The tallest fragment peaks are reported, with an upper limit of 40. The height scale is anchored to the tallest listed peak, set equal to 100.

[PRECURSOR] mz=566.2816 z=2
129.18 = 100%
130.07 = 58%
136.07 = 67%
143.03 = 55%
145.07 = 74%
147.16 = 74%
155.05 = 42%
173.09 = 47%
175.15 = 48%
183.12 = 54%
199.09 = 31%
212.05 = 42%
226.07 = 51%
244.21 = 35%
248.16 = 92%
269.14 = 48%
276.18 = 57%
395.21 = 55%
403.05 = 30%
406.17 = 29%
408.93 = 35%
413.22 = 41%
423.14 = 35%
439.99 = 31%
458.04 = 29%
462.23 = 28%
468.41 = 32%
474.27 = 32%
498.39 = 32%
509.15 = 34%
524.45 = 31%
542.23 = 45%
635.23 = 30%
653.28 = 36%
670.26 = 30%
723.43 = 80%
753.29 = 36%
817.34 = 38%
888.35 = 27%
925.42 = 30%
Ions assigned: 143.03 (b2), 147.16 (y1), 226.07 (b3-H2O), 244.21 (b3), 248.16 (y2), 395.21 (y3), 462.23 (b5), 542.23 (y4), 670.26 (y5), 817.34 (y6), 888.35 (y7)
Putative peptide: AATAM[+15.9949]QFFTK
ID confidence: 99%
Chemical formula: C51H78N12O15S
Share of listed intensity explained: 29%
Backbone bonds with an ion: 8 of 9
Protein match: GTP cyclohydrolase 1 (Gch1, P22288)
Protein positions: 89-98
Taxon: Rattus norvegicus
Observed mass: 1130.549 Da

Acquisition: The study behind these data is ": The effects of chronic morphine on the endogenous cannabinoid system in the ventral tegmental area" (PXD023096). This one is from Rattus norvegicus. Sample conditions: strain: Sprague Dawley; material: ventral tegmental area tissue; extract: RIPA lysate, SDS-PAGE in-gel trypsin digest. Instrument: Orbitrap Fusion Lumos. Low-resolution MS/MS; allow 0.5 m/z on fragment masses.